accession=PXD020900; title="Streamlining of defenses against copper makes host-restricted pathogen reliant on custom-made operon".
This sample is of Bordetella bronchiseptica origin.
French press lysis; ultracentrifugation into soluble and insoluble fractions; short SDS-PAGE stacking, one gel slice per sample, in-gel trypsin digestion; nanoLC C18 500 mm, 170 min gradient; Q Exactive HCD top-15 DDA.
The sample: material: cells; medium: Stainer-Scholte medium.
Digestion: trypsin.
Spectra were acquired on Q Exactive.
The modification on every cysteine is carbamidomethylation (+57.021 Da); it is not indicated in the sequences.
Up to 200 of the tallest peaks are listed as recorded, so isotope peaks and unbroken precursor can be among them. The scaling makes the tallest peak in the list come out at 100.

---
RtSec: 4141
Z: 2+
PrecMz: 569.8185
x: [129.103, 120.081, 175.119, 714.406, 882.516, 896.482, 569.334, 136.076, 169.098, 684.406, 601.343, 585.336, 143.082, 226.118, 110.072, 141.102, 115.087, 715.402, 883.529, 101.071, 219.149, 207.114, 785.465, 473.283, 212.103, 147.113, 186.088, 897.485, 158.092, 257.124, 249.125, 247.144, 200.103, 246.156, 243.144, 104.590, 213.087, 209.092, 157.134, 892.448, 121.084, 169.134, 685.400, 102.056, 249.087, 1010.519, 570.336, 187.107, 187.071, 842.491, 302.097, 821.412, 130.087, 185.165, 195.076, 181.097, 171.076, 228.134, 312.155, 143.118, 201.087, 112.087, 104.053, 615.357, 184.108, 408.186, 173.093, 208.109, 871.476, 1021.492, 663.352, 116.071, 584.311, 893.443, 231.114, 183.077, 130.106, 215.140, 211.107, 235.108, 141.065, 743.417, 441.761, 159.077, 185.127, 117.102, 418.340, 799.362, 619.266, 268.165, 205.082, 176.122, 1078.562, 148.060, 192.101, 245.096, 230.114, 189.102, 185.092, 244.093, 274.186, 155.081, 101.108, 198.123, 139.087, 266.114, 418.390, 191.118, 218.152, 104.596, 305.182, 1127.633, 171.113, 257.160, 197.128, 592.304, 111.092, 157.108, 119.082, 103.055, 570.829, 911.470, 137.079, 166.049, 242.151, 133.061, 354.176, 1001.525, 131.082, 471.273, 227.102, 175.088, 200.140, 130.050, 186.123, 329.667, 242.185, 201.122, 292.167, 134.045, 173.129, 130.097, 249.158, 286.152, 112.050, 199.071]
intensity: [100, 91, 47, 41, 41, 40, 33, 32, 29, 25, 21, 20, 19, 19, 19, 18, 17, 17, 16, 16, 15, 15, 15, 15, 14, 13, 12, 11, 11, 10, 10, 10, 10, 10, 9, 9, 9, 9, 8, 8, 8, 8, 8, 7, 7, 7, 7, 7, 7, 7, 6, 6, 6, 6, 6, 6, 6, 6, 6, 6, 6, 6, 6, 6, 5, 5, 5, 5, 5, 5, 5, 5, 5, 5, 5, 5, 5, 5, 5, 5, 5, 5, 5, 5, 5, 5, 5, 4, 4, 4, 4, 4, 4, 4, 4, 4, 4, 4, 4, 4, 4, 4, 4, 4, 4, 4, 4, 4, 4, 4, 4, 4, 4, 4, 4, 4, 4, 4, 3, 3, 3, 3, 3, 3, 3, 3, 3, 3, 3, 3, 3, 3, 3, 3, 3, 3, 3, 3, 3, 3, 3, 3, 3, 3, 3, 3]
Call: KNPDVPELAR, probability 90%
Modified residues: none
Elemental formula: C49H83N15O16
Monoisotopic mass: 1137.6142 Da
Backbone bonds with an ion: 6 of 9
From protein: Argininosuccinate lyase (argH, Q7WJI7)
Position in protein: 298-307
Organism: Bordetella bronchiseptica
Peak annotations:
- 101.108: a1
- 102.056: imm. E
- 112.087: imm. R-NH3
- 157.108: y1-H2O
- 158.092: y1-NH3
- 175.119: y1
- 176.122: y1 isotope
- 226.118: b2-NH3
- 243.144: b2
- 246.156: y2
- 585.336: y5
- 684.406: y6
- 896.482: y8
- 897.485: y8 isotope
- 1010.519: y9